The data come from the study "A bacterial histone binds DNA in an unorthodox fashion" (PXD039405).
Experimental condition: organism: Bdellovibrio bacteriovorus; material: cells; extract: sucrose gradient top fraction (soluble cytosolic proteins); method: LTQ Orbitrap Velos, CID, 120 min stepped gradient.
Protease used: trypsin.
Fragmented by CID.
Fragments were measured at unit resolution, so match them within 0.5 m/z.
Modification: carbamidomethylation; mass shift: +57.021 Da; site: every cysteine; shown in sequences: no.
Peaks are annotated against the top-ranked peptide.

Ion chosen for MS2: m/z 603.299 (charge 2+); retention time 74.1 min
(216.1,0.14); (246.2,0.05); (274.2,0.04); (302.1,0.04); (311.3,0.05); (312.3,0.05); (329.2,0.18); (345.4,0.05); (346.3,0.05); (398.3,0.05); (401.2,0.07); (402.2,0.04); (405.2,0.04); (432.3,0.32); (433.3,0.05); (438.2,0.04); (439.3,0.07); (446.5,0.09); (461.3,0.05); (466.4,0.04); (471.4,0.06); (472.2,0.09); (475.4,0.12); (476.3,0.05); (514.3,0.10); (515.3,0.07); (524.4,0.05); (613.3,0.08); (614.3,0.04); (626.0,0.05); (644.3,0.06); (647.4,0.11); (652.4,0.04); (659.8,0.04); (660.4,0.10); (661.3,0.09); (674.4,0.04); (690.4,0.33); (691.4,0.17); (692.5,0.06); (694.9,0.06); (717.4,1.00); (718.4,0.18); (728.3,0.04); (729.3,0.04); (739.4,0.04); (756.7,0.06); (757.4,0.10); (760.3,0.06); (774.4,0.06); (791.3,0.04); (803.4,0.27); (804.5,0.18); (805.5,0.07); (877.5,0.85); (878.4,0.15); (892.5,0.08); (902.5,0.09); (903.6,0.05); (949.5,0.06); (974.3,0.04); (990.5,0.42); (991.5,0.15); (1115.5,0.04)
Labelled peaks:
717.4 → y7
877.5 → y8
990.5 → y9
432.3 → y4
718.4 → y7 13C
329.2 → b3
991.5 → y9 13C
878.4 → y8 13C
216.1 → b2
660.4 → y6
757.4 → b7-NH3
472.2 → b4-NH3
439.3 → y8^2+
774.4 → b7
644.3 → b6-NH3
312.3 → b3-NH3
246.2 → y2
461.3 → a4
345.4 → y3
311.3 → b3-H2O
433.3 → y4 13C
Ranking: {"TNLCGDISVAR": "99%"}
Mods: only the fixed ones
Molecular formula: C48H84N16O18S
Monoisotopic mass: 1204.5870 Da
Share of listed intensity explained: 56%
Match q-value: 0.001
Protein: GDP-perosamine synthase (Bd1679, Q6MMF4)
Taxon: Bdellovibrio bacteriovorus